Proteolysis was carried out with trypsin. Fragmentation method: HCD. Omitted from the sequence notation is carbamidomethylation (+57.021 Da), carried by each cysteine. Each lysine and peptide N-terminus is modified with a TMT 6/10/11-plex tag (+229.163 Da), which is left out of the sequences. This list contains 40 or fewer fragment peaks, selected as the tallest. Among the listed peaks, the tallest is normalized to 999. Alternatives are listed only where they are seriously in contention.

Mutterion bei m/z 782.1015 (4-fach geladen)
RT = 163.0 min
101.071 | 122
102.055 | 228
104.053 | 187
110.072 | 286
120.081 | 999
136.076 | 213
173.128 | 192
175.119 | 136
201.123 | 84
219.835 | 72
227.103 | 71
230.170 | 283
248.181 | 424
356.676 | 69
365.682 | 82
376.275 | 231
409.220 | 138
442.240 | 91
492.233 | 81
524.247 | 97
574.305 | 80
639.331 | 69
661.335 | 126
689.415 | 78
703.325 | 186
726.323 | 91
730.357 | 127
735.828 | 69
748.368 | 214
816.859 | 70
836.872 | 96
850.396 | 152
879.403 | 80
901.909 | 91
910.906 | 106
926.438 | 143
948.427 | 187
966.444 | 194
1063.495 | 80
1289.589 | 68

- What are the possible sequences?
  SEQSSMSIEFGQES(+79.97)PEHSLAMDFSR - 0.90

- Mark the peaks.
  101.071 imm(Q)
102.055 imm(E)
104.053 imm(M)
110.072 imm(H)
120.081 imm(F)
173.128 internal SI-CO
175.119 y1
201.123 internal SI
227.103 internal PE
230.170 tag ion
409.220 y3
524.247 y4
574.305 b3
661.335 b4
726.323 y6
730.357 b5-H2O
748.368 b5
836.872 y15-H3PO4(2+)
879.403 b6
926.438 y8
948.427 b7-H2O
966.444 b7
1063.495 y9
1289.589 y11

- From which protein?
  Microtubule-associated protein 1B (Map1b, P14873), residues 1636 to 1660.

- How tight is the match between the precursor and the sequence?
  Compared with the calculated m/z (782.0912), the error amounts to +13.1 ppm.